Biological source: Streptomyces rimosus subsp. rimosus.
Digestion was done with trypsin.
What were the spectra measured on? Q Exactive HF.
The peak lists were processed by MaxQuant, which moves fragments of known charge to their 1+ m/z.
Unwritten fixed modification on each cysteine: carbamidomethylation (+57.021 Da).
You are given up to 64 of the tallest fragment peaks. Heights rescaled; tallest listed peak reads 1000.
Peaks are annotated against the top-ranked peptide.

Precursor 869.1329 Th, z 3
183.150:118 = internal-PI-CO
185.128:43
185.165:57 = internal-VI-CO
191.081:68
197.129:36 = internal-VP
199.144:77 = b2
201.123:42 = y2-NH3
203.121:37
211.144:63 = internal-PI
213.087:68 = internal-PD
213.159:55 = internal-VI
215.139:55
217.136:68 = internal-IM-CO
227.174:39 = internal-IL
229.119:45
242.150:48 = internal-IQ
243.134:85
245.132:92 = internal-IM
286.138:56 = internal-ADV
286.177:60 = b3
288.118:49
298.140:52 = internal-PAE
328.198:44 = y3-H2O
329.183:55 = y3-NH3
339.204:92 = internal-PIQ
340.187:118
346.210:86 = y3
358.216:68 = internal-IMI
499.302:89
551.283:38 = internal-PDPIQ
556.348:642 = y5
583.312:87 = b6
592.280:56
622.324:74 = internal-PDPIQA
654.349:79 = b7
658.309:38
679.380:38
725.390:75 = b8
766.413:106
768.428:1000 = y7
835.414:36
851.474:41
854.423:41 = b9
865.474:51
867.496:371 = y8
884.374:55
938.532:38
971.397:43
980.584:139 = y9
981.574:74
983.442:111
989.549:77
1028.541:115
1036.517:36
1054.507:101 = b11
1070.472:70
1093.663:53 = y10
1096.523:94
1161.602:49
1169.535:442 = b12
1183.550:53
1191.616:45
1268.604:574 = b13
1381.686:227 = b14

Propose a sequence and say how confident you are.
#1 VVSPAEAAEEADVIMILVPDPIQAK (99%)

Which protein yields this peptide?
Ketol-acid reductoisomerase (NADP(+)) (ilvC, A0ABY3YYL1), residues 64 to 88.

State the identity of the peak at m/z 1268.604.
The m/z 1268.604 peak is b13, meaning the first 13 residues (VVSPAEAAEEADV), charge 1+.

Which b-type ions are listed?
b2, b3, b6, b7, b8, b9, b11, b12, b13 and b14.

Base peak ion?
m/z: 768.428 | Ion: y7 | Description: the last 7 residues (PDPIQAK), charge 1+